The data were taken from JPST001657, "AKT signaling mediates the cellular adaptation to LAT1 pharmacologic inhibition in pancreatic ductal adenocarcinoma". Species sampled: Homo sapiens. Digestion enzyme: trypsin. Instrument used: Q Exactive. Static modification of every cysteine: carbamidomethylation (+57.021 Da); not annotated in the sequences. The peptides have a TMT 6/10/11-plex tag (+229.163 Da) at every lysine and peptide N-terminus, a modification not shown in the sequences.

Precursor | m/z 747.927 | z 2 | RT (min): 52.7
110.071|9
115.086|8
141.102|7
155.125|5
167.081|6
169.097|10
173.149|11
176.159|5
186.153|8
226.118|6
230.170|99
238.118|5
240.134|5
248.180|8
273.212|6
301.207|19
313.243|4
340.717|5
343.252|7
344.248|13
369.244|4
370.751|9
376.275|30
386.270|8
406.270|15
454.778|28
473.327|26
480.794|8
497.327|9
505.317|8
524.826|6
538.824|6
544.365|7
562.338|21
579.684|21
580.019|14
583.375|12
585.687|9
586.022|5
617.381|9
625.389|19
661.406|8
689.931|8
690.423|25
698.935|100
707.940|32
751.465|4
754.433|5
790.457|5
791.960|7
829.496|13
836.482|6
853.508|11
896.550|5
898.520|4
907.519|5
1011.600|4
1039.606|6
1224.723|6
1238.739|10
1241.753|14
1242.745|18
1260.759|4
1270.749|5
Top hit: RLGS(ph)VEAPK (99%)
Explained intensity: 37%
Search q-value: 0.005
Measured neutral mass: 1493.839 Da
Order not shown by the fragments: L2-E6
Assigned peaks:
mz,ion
230.170,whole tag
376.275,y1
386.270,b1
473.327,y2
544.365,y3
625.389,b4-H3PO4
698.935,parent-H3PO4(2+)
853.508,b6-H3PO4
898.520,y7-H3PO4
1011.600,y8-H3PO4